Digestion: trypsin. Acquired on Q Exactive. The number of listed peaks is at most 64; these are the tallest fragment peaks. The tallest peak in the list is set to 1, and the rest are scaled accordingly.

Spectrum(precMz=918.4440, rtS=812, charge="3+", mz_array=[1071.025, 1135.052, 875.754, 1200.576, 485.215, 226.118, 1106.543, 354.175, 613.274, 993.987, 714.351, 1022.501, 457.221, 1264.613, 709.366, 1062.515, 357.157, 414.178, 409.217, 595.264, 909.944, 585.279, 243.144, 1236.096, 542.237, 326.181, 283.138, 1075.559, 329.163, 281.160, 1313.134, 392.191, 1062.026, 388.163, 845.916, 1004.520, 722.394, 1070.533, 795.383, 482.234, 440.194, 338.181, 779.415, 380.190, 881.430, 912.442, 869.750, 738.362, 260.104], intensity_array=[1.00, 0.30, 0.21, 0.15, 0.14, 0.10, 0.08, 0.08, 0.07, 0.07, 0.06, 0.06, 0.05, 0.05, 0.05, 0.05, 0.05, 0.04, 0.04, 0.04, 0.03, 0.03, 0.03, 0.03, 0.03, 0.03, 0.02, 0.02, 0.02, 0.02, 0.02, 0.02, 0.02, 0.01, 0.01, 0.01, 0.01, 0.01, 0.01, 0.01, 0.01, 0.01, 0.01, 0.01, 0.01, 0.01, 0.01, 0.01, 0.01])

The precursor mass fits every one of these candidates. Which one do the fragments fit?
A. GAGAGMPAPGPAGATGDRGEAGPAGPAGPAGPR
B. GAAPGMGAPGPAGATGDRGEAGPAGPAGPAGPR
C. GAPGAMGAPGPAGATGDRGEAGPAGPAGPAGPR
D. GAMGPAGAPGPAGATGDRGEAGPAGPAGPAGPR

Candidate C.

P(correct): 99%
What each peak is: b3 226.118, int. GAM 260.104, b4 283.138, a5 326.181, b5 354.175, int. PGAM 357.157, int. PGPAG 380.190, int. PGAMG 414.178, a6 457.221, b6 485.215, b7 542.237, a8 585.279, b8-H2O 595.264, b8 613.274, y16++ 709.366, y8 722.394, y9 779.415, y18++ 795.383, y19++ 845.916, y31+++ 875.754, y20++ 881.430, y21++ 909.944, parent-H2O+++ 912.442, y23++ 993.987, y12 1004.520, y24++ 1022.501, y25-H2O++ 1062.026, y25-NH3++ 1062.515, y25++ 1071.025, y13 1075.559, y26++ 1106.543, y27++ 1135.052, y28++ 1200.576, y29++ 1236.096, y30++ 1264.613, y31++ 1313.134